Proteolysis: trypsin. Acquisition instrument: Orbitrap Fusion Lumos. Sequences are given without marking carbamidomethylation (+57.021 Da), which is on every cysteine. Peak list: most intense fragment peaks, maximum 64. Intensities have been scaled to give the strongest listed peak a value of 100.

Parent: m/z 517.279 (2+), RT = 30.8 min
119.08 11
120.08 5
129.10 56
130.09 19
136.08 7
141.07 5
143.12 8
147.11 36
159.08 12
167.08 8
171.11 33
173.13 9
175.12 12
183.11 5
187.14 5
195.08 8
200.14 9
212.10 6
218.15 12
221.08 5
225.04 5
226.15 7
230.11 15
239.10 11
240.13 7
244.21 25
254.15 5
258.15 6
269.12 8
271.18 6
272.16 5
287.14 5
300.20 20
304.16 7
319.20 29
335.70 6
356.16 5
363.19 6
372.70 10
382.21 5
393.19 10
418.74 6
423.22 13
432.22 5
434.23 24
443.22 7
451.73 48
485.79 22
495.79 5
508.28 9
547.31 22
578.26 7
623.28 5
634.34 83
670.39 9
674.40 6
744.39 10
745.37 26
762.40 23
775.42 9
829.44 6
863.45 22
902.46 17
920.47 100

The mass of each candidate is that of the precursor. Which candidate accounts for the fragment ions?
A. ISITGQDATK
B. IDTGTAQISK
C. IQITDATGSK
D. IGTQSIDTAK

Answer: D (IGTQSIDTAK).

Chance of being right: 0.99
Identified fragments: y9 = 920.47; y6 = 634.34; y1-H2O = 129.10; y9-H2O²⁺ = 451.73; y1 = 147.11; b2 = 171.11; y3 = 319.20; y7-NH3 = 745.37; y4 = 434.23; y7 = 762.40; y8 = 863.45; y5 = 547.31; y1-NH3 = 130.09; y9-H2O = 902.46; internal-TQ = 230.11; y8-H2O²⁺ = 423.22; internal-GT = 159.08; y2 = 218.15; y7-H2O = 744.39; y7-H2O²⁺ = 372.70; parent-H2O²⁺ = 508.28; y2-H2O = 200.14; a2 = 143.12; internal-GTQ-H2O = 269.12; internal-TQ-H2O = 212.10; internal-GT-H2O = 141.07; b3 = 272.16; b4-H2O = 382.21; internal-GTQ = 287.14; b3-H2O = 254.15; y8²⁺ = 432.22